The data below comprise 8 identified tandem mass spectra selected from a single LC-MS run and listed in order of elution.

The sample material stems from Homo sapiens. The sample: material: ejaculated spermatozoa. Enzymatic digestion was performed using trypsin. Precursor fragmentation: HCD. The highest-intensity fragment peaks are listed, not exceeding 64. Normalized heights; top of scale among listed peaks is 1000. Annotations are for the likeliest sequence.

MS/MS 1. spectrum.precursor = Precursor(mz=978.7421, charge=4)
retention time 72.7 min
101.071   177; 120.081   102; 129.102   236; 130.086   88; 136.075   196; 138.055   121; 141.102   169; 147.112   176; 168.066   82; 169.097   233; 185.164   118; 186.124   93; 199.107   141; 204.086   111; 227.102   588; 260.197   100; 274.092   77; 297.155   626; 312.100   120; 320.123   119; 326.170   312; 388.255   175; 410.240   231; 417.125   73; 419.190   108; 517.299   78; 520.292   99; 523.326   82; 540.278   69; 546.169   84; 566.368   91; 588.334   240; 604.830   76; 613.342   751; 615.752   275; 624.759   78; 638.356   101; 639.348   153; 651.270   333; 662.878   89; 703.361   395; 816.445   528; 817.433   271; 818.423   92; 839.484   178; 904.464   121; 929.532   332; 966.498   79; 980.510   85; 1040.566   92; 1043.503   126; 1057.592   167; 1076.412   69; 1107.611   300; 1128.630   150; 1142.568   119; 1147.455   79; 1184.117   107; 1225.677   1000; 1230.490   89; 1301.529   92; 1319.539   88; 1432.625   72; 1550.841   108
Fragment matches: 101.071 is imm(Q); 129.102 is y1-H2O; 130.086 is y1-NH3; 136.075 is imm(Y); 141.102 is internal PA-CO; 147.112 is y1; 169.097 is internal PA; 186.124 is internal KG; 199.107 is internal PE-CO; 227.102 is internal PE; 260.197 is y2; 297.155 is internal PAQ; 320.123 is b3-H2O; 326.170 is internal PEV; 388.255 is y4; 410.240 is internal PAQL; 419.190 is b4-H2O; 517.299 is y5; 520.292 is y10-H2O 2+; 523.326 is internal PAQLL; 588.334 is y6; 604.830 is y12-NH3 2+; 613.342 is y12 2+; 662.878 is y13 2+; 703.361 is y7; 816.445 is y8; 929.532 is y9; 1040.566 is y10-NH3; 1057.592 is y10; 1076.412 is b9; 1128.630 is y11; 1147.455 is b10; 1184.117 is y23 2+; 1225.677 is y12; 1230.490 is b11-H2O; 1301.529 is b12-H2O; 1319.539 is b12; 1432.625 is b13; 1550.841 is y15
Proposed sequence: YSSVYM[Oxidation]EAEATALLSDTSLKGQPEVPAQLLDAEGAIK [0.99]

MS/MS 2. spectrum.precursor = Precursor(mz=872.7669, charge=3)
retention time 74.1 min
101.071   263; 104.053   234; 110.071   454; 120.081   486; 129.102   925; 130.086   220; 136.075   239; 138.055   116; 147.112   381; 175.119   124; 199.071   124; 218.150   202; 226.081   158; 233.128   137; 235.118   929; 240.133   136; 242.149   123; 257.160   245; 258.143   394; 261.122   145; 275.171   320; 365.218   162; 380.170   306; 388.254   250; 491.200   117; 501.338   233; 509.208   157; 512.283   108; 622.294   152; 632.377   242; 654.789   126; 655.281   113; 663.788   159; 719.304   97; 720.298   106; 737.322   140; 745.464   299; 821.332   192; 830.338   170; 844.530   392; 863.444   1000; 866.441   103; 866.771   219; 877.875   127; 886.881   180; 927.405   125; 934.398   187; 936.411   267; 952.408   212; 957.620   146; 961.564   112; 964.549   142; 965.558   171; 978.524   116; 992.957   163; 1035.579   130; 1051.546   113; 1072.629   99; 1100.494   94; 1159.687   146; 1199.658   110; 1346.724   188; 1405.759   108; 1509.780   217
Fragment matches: 101.071 is imm(Q); 104.053 is imm(M); 110.071 is imm(H); 129.102 is y1-H2O; 130.086 is y1-NH3; 147.112 is y1; 226.081 is b2-H2O; 242.149 is internal IQ; 257.160 is y2-H2O; 258.143 is y2-NH3; 275.171 is y2; 388.254 is y3; 491.200 is b4-H2O; 501.338 is y4; 509.208 is b4; 622.294 is b5; 632.377 is y5; 654.789 is b11-H2O 2+; 655.281 is b11-NH3 2+; 663.788 is b11 2+; 719.304 is b6-H2O; 720.298 is b6-NH3; 737.322 is b6; 745.464 is y6; 821.332 is b14-H2O 2+; 830.338 is b14 2+; 844.530 is y7; 877.875 is b15-H2O 2+; 886.881 is b15 2+; 927.405 is b16-H2O 2+; 934.398 is b8-H2O; 936.411 is b16 2+; 952.408 is b8; 957.620 is y8; 992.957 is b17 2+
Proposed sequence: ENQHLDSQKMDMSN[Deamidated]IVLMLIQK [0.99]

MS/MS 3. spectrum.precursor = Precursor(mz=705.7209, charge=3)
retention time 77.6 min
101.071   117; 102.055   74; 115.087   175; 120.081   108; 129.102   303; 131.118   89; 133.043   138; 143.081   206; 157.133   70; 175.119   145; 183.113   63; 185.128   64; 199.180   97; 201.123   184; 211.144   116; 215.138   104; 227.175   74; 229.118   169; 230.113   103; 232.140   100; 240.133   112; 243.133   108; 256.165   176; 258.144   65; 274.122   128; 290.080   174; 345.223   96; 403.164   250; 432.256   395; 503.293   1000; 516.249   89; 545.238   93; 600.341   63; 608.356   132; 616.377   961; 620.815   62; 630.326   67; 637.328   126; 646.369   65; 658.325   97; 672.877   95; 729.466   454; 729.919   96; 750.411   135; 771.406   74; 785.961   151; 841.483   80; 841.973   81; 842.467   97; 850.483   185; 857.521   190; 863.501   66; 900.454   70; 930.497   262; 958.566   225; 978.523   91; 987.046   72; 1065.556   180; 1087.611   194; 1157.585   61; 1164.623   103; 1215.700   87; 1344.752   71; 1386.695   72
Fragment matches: 101.071 is imm(Q); 102.055 is imm(E); 115.087 is a2; 133.043 is imm(C(cam)); 143.081 is b2; 157.133 is internal AL-CO; 175.119 is y1; 183.113 is internal SI-H2O; 185.128 is internal AL; 199.180 is internal LL-CO; 201.123 is internal SI; 215.138 is internal EL-CO; 227.175 is internal LL; 230.113 is internal TQ; 232.140 is y2; 240.133 is internal EK-H2O; 243.133 is internal EL; 256.165 is b3; 258.144 is internal EK; 274.122 is internal LC[Carbamidomethyl]; 290.080 is internal C[Carbamidomethyl]E; 345.223 is y3; 403.164 is internal LC[Carbamidomethyl]E; 432.256 is y4; 503.293 is y5; 516.249 is internal LC[Carbamidomethyl]EL; 545.238 is b5; 608.356 is y11 2+; 616.377 is y6; 620.815 is b11-H2O 2+; 630.326 is a6; 658.325 is b6; 672.877 is y12 2+; 729.466 is y7; 771.406 is b7; 785.961 is y14 2+; 841.483 is y15-H2O 2+; 841.973 is y15-NH3 2+; 842.467 is y15-NH3 2+ iso1; 850.483 is y15 2+; 857.521 is y8; 900.454 is b8; 930.497 is y16 2+; 958.566 is y9; 978.523 is y17-NH3 2+; 987.046 is y17 2+; 1087.611 is y10; 1157.585 is b10; 1215.700 is y11; 1344.752 is y12; 1386.695 is b12
Proposed sequence: AALC[Carbamidomethyl]ELLEKETQIIASIGR [0.99]

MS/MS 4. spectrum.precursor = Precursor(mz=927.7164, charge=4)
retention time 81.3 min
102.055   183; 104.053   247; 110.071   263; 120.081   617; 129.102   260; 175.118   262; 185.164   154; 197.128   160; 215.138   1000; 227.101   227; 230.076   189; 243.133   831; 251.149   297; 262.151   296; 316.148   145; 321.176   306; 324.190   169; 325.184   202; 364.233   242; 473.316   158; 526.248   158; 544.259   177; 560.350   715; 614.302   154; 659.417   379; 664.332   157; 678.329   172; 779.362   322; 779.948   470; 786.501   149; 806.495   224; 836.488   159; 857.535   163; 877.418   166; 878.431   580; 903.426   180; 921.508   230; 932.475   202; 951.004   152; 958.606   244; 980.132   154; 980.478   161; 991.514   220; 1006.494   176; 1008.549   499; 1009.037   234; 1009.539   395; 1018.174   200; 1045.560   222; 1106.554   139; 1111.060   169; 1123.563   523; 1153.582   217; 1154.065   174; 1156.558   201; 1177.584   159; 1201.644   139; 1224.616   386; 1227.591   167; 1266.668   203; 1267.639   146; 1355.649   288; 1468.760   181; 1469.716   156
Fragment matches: 102.055 is a1; 104.053 is imm(M); 110.071 is imm(H); 120.081 is imm(F); 175.118 is y1; 215.138 is a2; 243.133 is b2; 251.149 is internal LH; 316.148 is internal SDL; 324.190 is b3-H2O; 473.316 is y4; 526.248 is b5-H2O; 544.259 is b5; 560.350 is y5; 659.417 is y6; 678.329 is y12 2+; 806.495 is y7; 878.431 is b15 2+; 921.508 is y8; 980.132 is y26 3+; 991.514 is y9-NH3; 1008.549 is y9; 1106.554 is y10-NH3; 1123.563 is y10; 1224.616 is y11; 1355.649 is y12; 1468.760 is y13; 1469.716 is y26 2+
Proposed sequence: EIVSDLIDSC[Carbamidomethyl]MKNLHNITGVLMTDSDFVSAVKR [0.90]

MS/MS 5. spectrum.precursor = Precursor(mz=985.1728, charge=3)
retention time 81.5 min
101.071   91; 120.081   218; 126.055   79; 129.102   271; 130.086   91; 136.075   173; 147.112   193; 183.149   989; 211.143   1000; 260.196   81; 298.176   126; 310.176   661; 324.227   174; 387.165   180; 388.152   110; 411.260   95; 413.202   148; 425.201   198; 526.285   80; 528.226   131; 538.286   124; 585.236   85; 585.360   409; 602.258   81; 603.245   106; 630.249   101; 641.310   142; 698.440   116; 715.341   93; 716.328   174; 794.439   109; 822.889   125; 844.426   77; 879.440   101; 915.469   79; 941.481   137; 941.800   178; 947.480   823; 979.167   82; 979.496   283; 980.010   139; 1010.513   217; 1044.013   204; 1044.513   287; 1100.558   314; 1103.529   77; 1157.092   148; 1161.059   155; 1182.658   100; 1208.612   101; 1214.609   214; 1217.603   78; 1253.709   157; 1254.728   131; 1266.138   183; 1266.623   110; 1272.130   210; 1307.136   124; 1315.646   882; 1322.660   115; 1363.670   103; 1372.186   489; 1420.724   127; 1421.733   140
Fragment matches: 101.071 is imm(Q); 120.081 is imm(F); 129.102 is y1-H2O; 130.086 is y1-NH3; 136.075 is imm(Y); 147.112 is y1; 183.149 is a2; 211.143 is b2; 298.176 is internal PLS; 310.176 is y2; 324.227 is b3; 411.260 is b4; 413.202 is internal PLSD; 425.201 is y3; 526.285 is b5; 528.226 is internal PLSDD; 538.286 is y4; 641.310 is b6; 794.439 is y6; 822.889 is y13 2+; 879.440 is y14 2+; 947.480 is y24 3+; 979.167 is precursor-H2O 3+; 979.496 is y16 2+; 1010.513 is y8; 1044.013 is y17 2+; 1044.513 is y17 2+ iso1; 1100.558 is y18 2+; 1157.092 is y19 2+; 1208.612 is b21 2+; 1214.609 is y20 2+; 1272.130 is y21 2+; 1307.136 is y22-NH3 2+; 1315.646 is y22 2+; 1322.660 is b23 2+; 1363.670 is y23-NH3 2+; 1372.186 is y23 2+; 1420.724 is y24 2+
Proposed sequence: LPLSDDLLESLLSRFEDSEKQIDYK [0.99]

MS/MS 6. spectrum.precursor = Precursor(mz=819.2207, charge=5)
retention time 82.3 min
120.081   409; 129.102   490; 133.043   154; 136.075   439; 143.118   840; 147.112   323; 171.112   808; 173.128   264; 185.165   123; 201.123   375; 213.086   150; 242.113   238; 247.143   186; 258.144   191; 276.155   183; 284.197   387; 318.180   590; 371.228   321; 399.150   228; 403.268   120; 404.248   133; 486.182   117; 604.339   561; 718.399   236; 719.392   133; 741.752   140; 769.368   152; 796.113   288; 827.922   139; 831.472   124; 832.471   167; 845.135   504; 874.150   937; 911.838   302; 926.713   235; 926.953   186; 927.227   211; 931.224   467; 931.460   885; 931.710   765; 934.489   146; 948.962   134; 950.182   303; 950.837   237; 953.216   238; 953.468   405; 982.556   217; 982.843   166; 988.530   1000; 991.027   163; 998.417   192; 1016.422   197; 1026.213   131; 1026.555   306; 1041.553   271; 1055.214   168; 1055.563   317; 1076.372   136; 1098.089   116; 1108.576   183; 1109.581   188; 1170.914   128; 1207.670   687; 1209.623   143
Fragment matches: 120.081 is imm(F); 129.102 is y1-H2O; 133.043 is imm(C(cam)); 136.075 is imm(Y); 143.118 is a2; 147.112 is y1; 171.112 is b2; 173.128 is internal IS-CO; 201.123 is internal IS; 213.086 is internal PD; 258.144 is y2-H2O; 276.155 is y2; 284.197 is b3; 371.228 is b4; 399.150 is internal PDGE; 404.248 is y3; 718.399 is y12-H2O 2+; 741.752 is y19 3+; 769.368 is b8; 796.113 is y20 3+; 845.135 is y21 3+; 874.150 is y22 3+; 911.838 is y23 3+; 950.182 is y24 3+; 982.556 is y8; 988.530 is y25 3+; 998.417 is b10-H2O; 1016.422 is b10; 1026.213 is y26 3+; 1026.555 is y26 3+ iso1; 1055.214 is y27 3+; 1108.576 is y28 3+
Proposed sequence: AVISPDGEC[Carbamidomethyl]SIDDLSFYVNRLSSLVIQMAHKEIKEK [0.90]

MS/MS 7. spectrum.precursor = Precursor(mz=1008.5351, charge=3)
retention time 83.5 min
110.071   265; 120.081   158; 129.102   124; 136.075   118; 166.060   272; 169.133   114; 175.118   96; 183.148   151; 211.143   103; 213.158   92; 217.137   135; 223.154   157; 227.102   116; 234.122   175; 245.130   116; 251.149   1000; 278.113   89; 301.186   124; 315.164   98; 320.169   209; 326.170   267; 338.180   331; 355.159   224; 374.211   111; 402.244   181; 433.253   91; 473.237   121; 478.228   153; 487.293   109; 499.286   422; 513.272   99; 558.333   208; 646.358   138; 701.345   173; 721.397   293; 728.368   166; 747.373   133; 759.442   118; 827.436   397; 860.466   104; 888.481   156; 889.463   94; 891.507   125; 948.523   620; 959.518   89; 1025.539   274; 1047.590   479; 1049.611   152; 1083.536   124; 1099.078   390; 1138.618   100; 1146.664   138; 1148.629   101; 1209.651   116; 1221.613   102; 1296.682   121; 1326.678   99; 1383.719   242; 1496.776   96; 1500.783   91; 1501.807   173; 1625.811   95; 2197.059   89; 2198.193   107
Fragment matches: 110.071 is imm(H); 120.081 is imm(F); 129.102 is y1-H2O; 136.075 is imm(Y); 183.148 is internal PL-CO; 211.143 is internal PL; 223.154 is a2; 251.149 is b2; 278.113 is internal NY; 301.186 is y3; 315.164 is y6-NH3 2+; 320.169 is b3-H2O; 326.170 is internal PLD; 338.180 is b3; 433.253 is b4-H2O; 473.237 is internal PLDF; 478.228 is internal SINY; 499.286 is y5; 513.272 is y9 2+; 646.358 is y6; 701.345 is internal PLDFVE; 728.368 is b6; 759.442 is y7; 827.436 is b7; 888.481 is y8; 1025.539 is y9; 1099.078 is y20 2+; 1138.618 is y10; 1209.651 is y11; 1221.613 is y22-NH3 2+; 1296.682 is y12; 1383.719 is y13
Proposed sequence: LHSINYVPLDFVELSSAIHELFPTGPK [0.99]

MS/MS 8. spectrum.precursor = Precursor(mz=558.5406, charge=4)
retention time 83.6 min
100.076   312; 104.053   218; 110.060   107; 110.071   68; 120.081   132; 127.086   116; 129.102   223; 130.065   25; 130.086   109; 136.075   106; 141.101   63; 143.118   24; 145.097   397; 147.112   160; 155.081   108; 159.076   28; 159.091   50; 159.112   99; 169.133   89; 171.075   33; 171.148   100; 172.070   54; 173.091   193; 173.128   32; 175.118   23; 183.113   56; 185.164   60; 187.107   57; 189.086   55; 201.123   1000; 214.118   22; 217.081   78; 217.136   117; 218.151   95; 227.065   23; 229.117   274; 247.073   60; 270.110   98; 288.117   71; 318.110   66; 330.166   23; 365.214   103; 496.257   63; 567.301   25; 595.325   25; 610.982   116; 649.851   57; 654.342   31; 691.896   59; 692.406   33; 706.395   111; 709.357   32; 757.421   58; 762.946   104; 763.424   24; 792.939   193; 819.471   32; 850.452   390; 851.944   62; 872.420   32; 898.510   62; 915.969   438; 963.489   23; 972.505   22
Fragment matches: 104.053 is imm(M); 120.081 is imm(F); 129.102 is y1-H2O; 130.086 is y1-NH3; 136.075 is imm(Y); 145.097 is a2; 147.112 is y1; 155.081 is b2-H2O; 173.091 is b2; 183.113 is y3 2+; 189.086 is internal TD-CO; 201.123 is y2-NH3; 214.118 is internal NV; 217.081 is internal TD; 218.151 is y2; 229.117 is internal DI; 247.073 is internal MD; 270.110 is b3-H2O; 288.117 is b3; 318.110 is internal MDA; 330.166 is internal TDI; 365.214 is y3; 496.257 is y4; 567.301 is y14 3+; 595.325 is y5; 610.982 is y15 3+; 691.896 is y11 2+; 709.357 is y6; 757.421 is y12 2+; 792.939 is y13 2+; 850.452 is y14 2+; 872.420 is y7; 915.969 is y15 2+; 963.489 is y16-H2O 2+; 972.505 is y16 2+
Proposed sequence: ATDIMDAMLRKLYNVMFAK [0.99]